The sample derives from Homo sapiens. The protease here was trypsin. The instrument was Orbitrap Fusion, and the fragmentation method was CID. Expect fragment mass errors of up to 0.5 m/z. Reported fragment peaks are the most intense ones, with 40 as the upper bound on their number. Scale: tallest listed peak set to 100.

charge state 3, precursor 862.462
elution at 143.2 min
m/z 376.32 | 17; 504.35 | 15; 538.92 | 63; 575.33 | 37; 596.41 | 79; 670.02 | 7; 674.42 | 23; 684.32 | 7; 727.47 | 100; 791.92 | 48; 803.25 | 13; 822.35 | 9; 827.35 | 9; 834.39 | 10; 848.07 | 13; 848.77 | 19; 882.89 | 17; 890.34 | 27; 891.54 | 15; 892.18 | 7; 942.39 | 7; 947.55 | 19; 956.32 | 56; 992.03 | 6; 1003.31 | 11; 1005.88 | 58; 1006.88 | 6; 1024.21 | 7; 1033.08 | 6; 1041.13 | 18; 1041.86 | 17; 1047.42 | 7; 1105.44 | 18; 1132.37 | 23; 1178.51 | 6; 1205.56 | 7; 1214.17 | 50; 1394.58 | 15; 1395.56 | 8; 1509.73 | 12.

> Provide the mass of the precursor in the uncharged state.
A neutral mass of 2584.364 Da follows from (m/z − 1.00728) × 3.

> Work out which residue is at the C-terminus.
Residue: lysine (K).

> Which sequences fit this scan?
1. [+229.1629]-C[+57.0215]TK[+229.1629]LDDFDELSEVAQK[+229.1629] 0.99

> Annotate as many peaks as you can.
y1 (376.32); y2 (504.35); y3 (575.33); y4 (674.42); y5 (803.25); y6 (890.34); y7 (1003.31); y8 (1132.37); y10 (1394.58); y11 (1509.73); b5²⁺ (538.92); b6²⁺ (596.41); b7²⁺ (670.02); b8²⁺ (727.47); b9²⁺ (791.92); b10²⁺ (848.77); b11²⁺ (892.18); b12²⁺ (956.32); b13²⁺ (1005.88); b14²⁺ (1041.86); b15²⁺ (1105.44); b11-H2O²⁺ (882.89); b12-H2O²⁺ (947.55); y6 isotope (891.54); y10 isotope (1395.56)

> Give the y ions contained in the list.
y1, y2, y3, y4, y5, y6, y7, y8, y10 and y11.

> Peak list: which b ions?
b5, b6, b7, b8, b9, b10, b11, b12, b13, b14 and b15.

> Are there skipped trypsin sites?
Yes, 1: after K3.

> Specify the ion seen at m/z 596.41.
m/z 596.41 corresponds to b6²⁺, i.e. the first 6 residues (CTKLDD), charge 2+.